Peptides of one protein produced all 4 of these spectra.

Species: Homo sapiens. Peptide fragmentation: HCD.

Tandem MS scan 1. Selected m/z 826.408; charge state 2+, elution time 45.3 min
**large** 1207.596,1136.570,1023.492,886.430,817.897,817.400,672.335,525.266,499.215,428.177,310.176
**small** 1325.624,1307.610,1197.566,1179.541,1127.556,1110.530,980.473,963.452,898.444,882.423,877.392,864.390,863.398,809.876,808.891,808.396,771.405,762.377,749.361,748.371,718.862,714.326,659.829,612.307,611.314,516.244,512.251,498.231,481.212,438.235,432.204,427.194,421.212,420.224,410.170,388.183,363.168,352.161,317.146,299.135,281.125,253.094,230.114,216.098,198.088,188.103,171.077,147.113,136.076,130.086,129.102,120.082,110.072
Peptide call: QSTQAIHDVFSQYK (prob. 99%)
Matched peaks: H immonium at 110.072, F immonium at 120.082, y1-H2O at 129.102, y1-NH3 at 130.086, Y immonium at 136.076, y1 at 147.113, a2 at 188.103, b2-H2O at 198.088, b2 at 216.098, int TQ at 230.114, int HD at 253.094, b3-H2O at 299.135, y2 at 310.176, b3 at 317.146, int HDV at 352.161, int FSQ at 363.168, int STQA at 388.183, y3-H2O at 420.224, y3-NH3 at 421.212, b4-H2O at 427.194, b4-NH3 at 428.177, b8-H2O++ at 432.204, y3 at 438.235, b5-H2O at 498.231, b5-NH3 at 499.215, y8++ at 512.251, b5 at 516.244, y4 at 525.266, b6-H2O at 611.314, y11-NH3++ at 659.829, y5 at 672.335, y12++ at 718.862, b7-H2O at 748.371, b7-NH3 at 749.361, y13++ at 762.377, y6 at 771.405, prec-H2O++ at 817.400, prec-NH3++ at 817.897, b8-H2O at 863.398, b8-NH3 at 864.390, y7 at 886.430, b9-NH3 at 963.452, b9 at 980.473, y8 at 1023.492, b10-NH3 at 1110.530, b10 at 1127.556, y9 at 1136.570, b11-NH3 at 1197.566, y10 at 1207.596, b12-NH3 at 1325.624

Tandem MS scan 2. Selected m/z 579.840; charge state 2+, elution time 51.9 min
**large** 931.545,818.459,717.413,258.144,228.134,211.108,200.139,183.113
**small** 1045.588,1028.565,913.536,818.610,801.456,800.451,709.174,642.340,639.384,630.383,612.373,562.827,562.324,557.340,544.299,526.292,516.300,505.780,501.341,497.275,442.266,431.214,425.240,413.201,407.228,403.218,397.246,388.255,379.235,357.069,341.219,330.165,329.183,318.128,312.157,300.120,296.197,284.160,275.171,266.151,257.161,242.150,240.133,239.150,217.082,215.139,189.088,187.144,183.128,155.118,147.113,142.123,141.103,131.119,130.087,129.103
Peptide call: LNLTSELLQK (prob. 99%)
Matched peaks: y1-H2O at 129.103, y1-NH3 at 130.087, y1 at 147.113, int LT-CO at 187.144, int TS at 189.088, a2 at 200.139, b2-NH3 at 211.108, int LT at 215.139, int SE at 217.082, b2 at 228.134, int LQ at 242.150, y2-H2O at 257.161, y2-NH3 at 258.144, y2 at 275.171, int TSE-H2O at 300.120, int SEL-H2O at 312.157, int TSE at 318.128, int NLT at 329.183, int SEL at 330.165, b3 at 341.219, y3 at 388.255, b4-NH3 at 425.240, int LTSE at 431.214, b4 at 442.266, y4 at 501.341, y5-H2O at 612.373, y5 at 630.383, y6 at 717.413, y7-H2O at 800.451, y7 at 818.459, y8-H2O at 913.536, y8 at 931.545, y9-NH3 at 1028.565, y9 at 1045.588

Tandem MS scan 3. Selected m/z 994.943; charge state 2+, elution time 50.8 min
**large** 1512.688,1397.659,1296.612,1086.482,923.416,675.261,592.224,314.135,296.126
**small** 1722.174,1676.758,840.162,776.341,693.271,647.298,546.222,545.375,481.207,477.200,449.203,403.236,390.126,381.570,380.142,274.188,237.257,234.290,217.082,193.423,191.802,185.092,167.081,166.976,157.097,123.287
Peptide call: PSEYDTPLYFEEDEVR (prob. 99%)
Matched peaks: a2 at 157.097, b2-H2O at 167.081, b2 at 185.092, int SE at 217.082, y2 at 274.188, b3-H2O at 296.126, b3 at 314.135, y3 at 403.236, a4 at 449.203, b4 at 477.200, b5 at 592.224, y5 at 647.298, b6-H2O at 675.261, b6 at 693.271, y6 at 776.341, y7 at 923.416, y8 at 1086.482, y10 at 1296.612, y11 at 1397.659, y12 at 1512.688

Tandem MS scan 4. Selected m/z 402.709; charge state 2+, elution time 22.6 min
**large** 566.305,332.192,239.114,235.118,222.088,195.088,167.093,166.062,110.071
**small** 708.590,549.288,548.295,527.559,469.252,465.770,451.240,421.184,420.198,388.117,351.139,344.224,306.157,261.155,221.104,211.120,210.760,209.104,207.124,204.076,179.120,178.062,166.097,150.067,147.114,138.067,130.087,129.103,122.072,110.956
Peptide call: THPHANK (prob. 99%)
Matched peaks: H immonium at 110.071, y1-H2O at 129.103, y1-NH3 at 130.087, y1 at 147.114, int HP-CO at 207.124, int HA at 209.104, a2 at 211.120, b2-H2O at 221.104, int HP at 235.118, b2 at 239.114, y2 at 261.155, int PHA at 306.157, y3 at 332.192, int PHAN at 420.198, y4-H2O at 451.240, y4 at 469.252, y5 at 566.305

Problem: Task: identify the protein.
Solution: Actin-histidine N-methyltransferase (SETD3, Q86TU7).

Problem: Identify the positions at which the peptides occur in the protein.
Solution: LNLTSELLQK (26-35), PSEYDTPLYFEEDEVR (180-195), QSTQAIHDVFSQYK (198-211), THPHANK (226-232).

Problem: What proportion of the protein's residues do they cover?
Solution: They cover 8% of the protein, 47 of its 594 residues.